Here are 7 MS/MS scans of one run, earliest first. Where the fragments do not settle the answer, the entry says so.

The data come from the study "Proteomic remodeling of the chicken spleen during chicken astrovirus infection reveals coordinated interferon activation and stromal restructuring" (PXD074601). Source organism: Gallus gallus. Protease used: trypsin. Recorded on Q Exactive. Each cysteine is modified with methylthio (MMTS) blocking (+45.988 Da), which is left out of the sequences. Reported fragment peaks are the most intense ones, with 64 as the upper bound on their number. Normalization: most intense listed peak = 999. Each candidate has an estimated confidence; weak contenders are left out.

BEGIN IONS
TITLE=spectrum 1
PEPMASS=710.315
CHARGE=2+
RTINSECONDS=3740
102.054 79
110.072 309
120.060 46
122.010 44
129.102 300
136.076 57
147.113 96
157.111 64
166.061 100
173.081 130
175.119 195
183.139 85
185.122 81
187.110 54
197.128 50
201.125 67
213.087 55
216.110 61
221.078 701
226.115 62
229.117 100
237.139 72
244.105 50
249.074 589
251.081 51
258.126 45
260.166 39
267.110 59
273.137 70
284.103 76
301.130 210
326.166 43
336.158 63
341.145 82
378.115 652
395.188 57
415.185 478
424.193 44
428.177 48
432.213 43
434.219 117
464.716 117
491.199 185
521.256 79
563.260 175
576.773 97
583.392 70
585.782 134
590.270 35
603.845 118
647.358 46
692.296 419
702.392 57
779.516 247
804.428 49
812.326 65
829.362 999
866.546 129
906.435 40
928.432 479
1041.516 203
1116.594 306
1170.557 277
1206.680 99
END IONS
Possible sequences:
#1 CVELVHEEMQR with an M+1 precursor | 0.99
Bond coverage: 8 of 10
Peaks accounted for: 102.05 = Imm-E, 110.07 = Imm-H, 122.01 = a1, 175.12 = y1, 201.13 = int. VE-CO, 221.08 = a2, 229.12 = int. VE, 249.07 = b2, 267.11 = int. HE, 378.12 = b3, 415.19 = y6++, 434.22 = y3, 464.72 = y7++, 491.20 = b4, 521.26 = y8++, 563.26 = y4, 576.77 = y9-H2O++, 585.78 = y9++, 590.27 = b5, 692.30 = y5, 812.33 = y6-NH3, 829.36 = y6, 928.43 = y7, 1041.52 = y8, 1170.56 = y9

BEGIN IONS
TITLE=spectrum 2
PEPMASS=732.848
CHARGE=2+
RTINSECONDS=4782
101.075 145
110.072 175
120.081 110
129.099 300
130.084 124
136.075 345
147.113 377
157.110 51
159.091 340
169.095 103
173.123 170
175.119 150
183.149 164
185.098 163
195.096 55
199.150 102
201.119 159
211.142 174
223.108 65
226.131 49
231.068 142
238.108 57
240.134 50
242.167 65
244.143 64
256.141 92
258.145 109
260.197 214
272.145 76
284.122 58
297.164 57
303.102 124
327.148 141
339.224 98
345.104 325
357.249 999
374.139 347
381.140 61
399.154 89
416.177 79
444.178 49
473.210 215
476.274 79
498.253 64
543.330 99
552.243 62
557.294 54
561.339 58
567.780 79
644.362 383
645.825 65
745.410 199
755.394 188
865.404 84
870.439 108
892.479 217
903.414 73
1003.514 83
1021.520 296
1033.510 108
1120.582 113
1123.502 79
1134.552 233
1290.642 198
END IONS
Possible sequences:
#1 DN(deam)NVEFTPASIEK | 0.70
#2 DNN(deam)VEFTPASIEK | 0.20
Protein's organism: Gallus gallus
Peaks accounted for, assuming the first: 120.08 = Imm-F, 147.11 = y1, 258.15 = y2-H2O, 345.10 = b3, 476.27 = y4, 498.25 = int. PASIE, 644.36 = y6, 745.41 = y7, 892.48 = y8, 1003.51 = y9-H2O, 1021.52 = y9, 1120.58 = y10

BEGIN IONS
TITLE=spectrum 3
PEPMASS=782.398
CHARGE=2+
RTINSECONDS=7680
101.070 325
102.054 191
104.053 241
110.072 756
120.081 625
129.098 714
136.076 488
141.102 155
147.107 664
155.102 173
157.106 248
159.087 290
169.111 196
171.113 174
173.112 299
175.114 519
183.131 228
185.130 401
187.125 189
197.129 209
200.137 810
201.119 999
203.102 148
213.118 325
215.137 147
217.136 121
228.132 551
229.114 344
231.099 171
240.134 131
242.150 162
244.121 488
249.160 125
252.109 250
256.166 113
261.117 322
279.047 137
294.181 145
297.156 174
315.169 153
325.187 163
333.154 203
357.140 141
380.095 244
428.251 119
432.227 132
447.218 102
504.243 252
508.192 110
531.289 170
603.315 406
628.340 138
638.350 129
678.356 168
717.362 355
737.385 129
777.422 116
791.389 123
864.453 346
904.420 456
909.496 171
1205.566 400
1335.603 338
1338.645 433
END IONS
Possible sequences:
#1 DLEPMLSVGVFNNK with an M+1 precursor | 0.75
Peaks accounted for: 102.05 = Imm-E, 104.05 = Imm-M, 120.08 = Imm-F, 201.12 = a2, 229.11 = b2, 603.32 = y11++, 678.36 = y6, 777.42 = y7, 864.45 = y8

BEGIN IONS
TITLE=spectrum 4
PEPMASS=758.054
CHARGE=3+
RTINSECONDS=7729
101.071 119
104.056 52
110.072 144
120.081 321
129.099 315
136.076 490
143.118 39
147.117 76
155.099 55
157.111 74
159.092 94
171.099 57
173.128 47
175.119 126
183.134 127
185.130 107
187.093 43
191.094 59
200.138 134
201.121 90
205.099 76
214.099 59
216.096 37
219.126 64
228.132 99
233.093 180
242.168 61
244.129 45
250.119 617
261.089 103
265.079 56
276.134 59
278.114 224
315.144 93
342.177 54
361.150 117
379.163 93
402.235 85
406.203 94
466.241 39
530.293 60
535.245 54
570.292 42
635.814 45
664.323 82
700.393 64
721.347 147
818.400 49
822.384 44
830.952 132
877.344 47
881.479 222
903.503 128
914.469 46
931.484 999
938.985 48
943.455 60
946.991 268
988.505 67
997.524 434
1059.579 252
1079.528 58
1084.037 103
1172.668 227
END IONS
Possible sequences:
#1 NYTMTFNNLLKPISVEGSSR with an M+1 precursor | 0.99
Bond coverage: 12 of 19 | Protein's organism: Gallus gallus
Peaks accounted for: 120.08 = Imm-F, 136.08 = Imm-Y, 175.12 = y1, 205.10 = int. TM-CO, 233.09 = int. TM, 250.12 = a2, 261.09 = b2-NH3, 278.11 = b2, 342.18 = int. NNL, 361.15 = b3-H2O, 379.16 = b3, 406.20 = y4, 466.24 = y9++, 530.29 = y10++, 535.25 = y5, 700.39 = y13++, 721.35 = y7, 830.95 = y15++, 881.48 = y16++, 914.47 = y9-NH3, 931.48 = y9, 946.99 = y17++, 988.51 = y18-H2O++, 997.52 = y18++, 1059.58 = y10, 1172.67 = y11

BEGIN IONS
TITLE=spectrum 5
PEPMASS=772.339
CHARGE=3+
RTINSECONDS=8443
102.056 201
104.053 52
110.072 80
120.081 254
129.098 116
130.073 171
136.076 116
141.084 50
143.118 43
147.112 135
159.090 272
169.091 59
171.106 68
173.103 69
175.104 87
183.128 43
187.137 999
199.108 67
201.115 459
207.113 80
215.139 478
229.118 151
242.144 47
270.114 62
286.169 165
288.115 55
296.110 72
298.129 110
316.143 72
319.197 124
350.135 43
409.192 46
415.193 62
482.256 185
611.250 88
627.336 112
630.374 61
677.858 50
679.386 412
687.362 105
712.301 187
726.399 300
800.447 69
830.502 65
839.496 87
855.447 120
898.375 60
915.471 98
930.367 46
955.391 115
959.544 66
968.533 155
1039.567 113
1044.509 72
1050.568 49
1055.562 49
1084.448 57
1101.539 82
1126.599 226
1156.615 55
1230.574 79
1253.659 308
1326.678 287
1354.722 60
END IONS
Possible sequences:
#1 FVVHGFIDEGEEGWTSDLCK with an M+1 precursor | 0.90
Bond coverage: 14 of 19
Peaks accounted for: 102.06 = Imm-E, 110.07 = Imm-H, 120.08 = Imm-F, 147.11 = y1, 159.09 = Imm-W, 242.14 = b4++, 296.11 = y2, 409.19 = y3, 611.25 = y5, 687.36 = b6, 712.30 = y6, 800.45 = b7, 898.38 = y7, 915.47 = b8, 955.39 = y8, 1044.51 = b9, 1084.45 = y9, 1101.54 = b10, 1230.57 = b11

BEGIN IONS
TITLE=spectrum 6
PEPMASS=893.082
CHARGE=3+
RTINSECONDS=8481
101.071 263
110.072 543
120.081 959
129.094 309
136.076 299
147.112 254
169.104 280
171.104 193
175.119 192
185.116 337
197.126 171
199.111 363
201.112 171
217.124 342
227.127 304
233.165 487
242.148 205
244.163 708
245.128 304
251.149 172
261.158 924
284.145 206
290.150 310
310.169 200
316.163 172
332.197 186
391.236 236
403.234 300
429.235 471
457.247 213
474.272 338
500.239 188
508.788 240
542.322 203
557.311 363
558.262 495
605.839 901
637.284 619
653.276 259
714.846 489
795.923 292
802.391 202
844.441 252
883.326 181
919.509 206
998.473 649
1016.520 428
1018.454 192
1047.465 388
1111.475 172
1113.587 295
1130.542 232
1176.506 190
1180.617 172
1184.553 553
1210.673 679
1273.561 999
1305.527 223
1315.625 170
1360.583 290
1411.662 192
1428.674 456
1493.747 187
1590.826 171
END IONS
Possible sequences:
#1 ATFHTPFSQLGQSPEGCSSYLFPK with an M+2 precursor | 0.90
Bond coverage: 10 of 23 | Protein's organism: Gallus gallus
Peaks accounted for: 101.07 = Imm-Q, 110.07 = Imm-H, 120.08 = Imm-F, 136.08 = Imm-Y, 147.11 = y1, 244.16 = y2, 391.24 = y3, 500.24 = b9-H2O++, 558.26 = b5, 637.28 = y11++, 802.39 = b7, 1047.47 = y9, 1130.54 = b10, 1176.51 = y10, 1273.56 = y11, 1315.63 = b12, 1360.58 = y12

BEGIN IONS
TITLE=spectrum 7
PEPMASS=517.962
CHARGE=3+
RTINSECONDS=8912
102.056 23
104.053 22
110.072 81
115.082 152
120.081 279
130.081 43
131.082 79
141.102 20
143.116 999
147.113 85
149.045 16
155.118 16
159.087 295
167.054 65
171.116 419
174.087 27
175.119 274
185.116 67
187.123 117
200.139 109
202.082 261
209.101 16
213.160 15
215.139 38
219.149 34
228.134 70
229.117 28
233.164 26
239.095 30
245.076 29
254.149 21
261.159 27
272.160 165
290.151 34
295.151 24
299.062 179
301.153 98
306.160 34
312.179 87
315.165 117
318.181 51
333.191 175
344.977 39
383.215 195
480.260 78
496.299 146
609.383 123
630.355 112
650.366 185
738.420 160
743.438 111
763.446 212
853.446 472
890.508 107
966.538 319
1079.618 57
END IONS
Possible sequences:
#1 AVVSNLLDELLAHR with an M+2 precursor | 0.98
Bond coverage: 10 of 13 | Protein's organism: Gallus gallus
Peaks accounted for: 102.06 = Imm-E, 110.07 = Imm-H, 143.12 = a2, 171.12 = b2, 174.09 = int. SN-CO, 175.12 = y1, 200.14 = int. NL-CO, 202.08 = int. SN, 209.10 = int. AH, 228.13 = int. NL, 229.12 = int. LD, 245.08 = int. DE, 295.15 = y2-NH3, 301.15 = int. VSN, 312.18 = y2, 315.17 = int. SNL, 383.22 = y3, 496.30 = y4, 609.38 = y5, 738.42 = y6, 853.45 = y7, 966.54 = y8, 1079.62 = y9